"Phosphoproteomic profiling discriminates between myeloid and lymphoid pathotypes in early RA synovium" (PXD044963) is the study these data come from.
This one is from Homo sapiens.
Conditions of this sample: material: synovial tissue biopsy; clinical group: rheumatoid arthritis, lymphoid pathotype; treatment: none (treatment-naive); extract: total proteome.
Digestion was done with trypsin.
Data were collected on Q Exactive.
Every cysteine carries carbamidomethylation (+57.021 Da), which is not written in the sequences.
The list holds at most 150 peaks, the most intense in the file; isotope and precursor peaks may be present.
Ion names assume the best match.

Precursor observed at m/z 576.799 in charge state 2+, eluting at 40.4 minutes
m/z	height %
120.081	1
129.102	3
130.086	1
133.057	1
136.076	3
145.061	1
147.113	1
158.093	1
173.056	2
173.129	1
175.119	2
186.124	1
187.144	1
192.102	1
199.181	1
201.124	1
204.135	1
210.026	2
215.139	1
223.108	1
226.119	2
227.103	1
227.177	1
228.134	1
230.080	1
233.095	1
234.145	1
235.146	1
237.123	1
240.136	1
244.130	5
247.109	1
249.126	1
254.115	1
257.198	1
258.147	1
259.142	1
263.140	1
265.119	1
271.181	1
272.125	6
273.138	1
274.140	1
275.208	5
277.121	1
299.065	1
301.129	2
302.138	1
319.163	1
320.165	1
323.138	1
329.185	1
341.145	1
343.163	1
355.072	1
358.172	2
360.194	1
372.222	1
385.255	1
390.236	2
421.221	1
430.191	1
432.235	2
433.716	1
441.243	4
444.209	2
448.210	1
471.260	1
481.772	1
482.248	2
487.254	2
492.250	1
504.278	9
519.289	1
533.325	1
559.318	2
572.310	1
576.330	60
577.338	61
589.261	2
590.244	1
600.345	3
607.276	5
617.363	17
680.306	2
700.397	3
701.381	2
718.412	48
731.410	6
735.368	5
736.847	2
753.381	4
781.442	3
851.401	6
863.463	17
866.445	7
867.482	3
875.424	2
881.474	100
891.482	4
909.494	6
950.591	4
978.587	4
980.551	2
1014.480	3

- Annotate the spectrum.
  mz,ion
129.102,y1-H2O
130.086,y1-NH3
136.076,immonium Y
145.061,a2
147.113,y1
173.056,b2
187.144,int. TL-CO
215.139,int. TL
228.134,int. LN
230.080,int. ND
235.146,int. VY-CO
237.123,int. YT-CO
244.130,a3
247.109,int. YT-H2O
254.115,b3-H2O
257.198,y2-H2O
263.140,int. VY
265.119,int. YT
272.125,b3
275.208,y2
329.185,int. TLN
343.163,int. LND
358.172,int. NDK
372.222,y3-H2O
390.236,y3
432.235,y7-H2O^2
441.243,y7^2
444.209,int. TLND
471.260,int. LNDK
481.772,y8-H2O^2
487.254,y4-NH3
492.250,int. YTLN
504.278,y4
519.289,y9^2
617.363,y5
700.397,y6-H2O
701.381,y6-NH3
718.412,y6
863.463,y7-H2O
881.474,y7
980.551,y8

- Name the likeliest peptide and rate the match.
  {"DGVYTLNDKK": "99%"}

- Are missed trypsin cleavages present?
  The number of missed sites is 1: after K9.

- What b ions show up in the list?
  b2 and b3.